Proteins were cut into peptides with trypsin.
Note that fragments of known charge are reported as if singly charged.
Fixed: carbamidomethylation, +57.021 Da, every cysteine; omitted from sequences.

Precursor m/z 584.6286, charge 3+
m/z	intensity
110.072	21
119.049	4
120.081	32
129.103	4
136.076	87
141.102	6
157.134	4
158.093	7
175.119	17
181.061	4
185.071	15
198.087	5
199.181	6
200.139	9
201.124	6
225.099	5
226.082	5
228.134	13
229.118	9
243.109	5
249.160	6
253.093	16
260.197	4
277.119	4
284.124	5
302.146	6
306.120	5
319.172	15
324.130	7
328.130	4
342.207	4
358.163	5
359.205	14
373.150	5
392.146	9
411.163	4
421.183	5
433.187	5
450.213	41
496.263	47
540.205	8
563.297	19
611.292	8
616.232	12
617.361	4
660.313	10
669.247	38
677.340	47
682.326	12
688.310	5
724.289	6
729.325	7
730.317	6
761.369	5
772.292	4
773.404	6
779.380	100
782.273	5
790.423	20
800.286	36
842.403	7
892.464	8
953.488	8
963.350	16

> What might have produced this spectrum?
QNFEDLLIPADHPSR - high

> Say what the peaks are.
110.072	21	Imm-H
119.049	4	?
120.081	32	Imm-F
129.103	4	?
136.076	87	?
141.102	6	?
157.134	4	?
158.093	7	y1-NH3
175.119	17	y1
181.061	4	?
185.071	15	?
198.087	5	?
199.181	6	?
200.139	9	?
201.124	6	?
225.099	5	b2-H2O
226.082	5	b2-NH3
228.134	13	?
229.118	9	?
243.109	5	b2
249.160	6	?
253.093	16	?
260.197	4	?
277.119	4	?
284.124	5	internal PAD
302.146	6	?
306.120	5	?
319.172	15	?
324.130	7	internal ADH
328.130	4	?
342.207	4	?
358.163	5	internal EDL
359.205	14	y3
373.150	5	b3-NH3
392.146	9	internal FED
411.163	4	?
421.183	5	internal PADH
433.187	5	?
450.213	41	?
496.263	47	y4
540.205	8	?
563.297	19	?
611.292	8	y5
616.232	12	b5-H2O
617.361	4	?
660.313	10	?
669.247	38	?
677.340	47	?
682.326	12	y6
688.310	5	?
724.289	6	?
729.325	7	b6-H2O
730.317	6	?
761.369	5	y7-H2O
772.292	4	?
773.404	6	?
779.380	100	y7
782.273	5	?
790.423	20	?
800.286	36	?
842.403	7	b7-H2O
892.464	8	y8
953.488	8	?
963.350	16	?

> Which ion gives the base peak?
Assignment for m/z 779.380: y7, i.e. the last 7 residues (PADHPSR), charge 1+.